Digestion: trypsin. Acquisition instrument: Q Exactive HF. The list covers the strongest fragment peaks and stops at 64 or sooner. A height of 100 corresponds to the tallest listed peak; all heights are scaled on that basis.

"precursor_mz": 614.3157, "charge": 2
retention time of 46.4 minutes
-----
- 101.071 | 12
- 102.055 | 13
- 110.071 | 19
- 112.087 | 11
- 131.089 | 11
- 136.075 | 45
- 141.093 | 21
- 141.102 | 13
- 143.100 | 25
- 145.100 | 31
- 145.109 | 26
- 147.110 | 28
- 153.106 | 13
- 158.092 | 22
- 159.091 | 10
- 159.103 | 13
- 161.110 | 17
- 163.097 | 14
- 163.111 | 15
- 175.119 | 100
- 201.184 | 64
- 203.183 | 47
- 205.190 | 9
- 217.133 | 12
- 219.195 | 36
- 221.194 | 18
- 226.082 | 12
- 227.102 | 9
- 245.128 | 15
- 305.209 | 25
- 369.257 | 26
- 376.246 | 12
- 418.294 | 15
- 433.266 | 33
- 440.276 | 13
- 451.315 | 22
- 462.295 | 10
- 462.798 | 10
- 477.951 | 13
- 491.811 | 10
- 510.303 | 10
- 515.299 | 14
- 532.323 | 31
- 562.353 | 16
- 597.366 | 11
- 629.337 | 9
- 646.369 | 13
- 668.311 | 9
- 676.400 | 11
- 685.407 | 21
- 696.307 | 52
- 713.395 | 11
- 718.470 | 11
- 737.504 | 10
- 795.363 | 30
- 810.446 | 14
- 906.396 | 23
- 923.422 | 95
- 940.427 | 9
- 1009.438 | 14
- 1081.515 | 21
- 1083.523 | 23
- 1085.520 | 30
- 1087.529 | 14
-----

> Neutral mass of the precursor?
1226.617 Da, obtained as 2 × (m/z − 1.00728).

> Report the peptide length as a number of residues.
Length: 7 residues.

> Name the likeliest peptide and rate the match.
- (itraq8)-QC(mmts)NPFLR - 99%

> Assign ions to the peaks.
ion	m/z
y1	175.119
b5-NH3	923.422
b3	696.307
b1	433.266
y4	532.323
y6	795.363
y1-NH3	158.092
y4-NH3	515.299
y5	646.369
immonium Q	101.071
immonium R-NH3	112.087
a3	668.311
y5-NH3	629.337
b5	940.427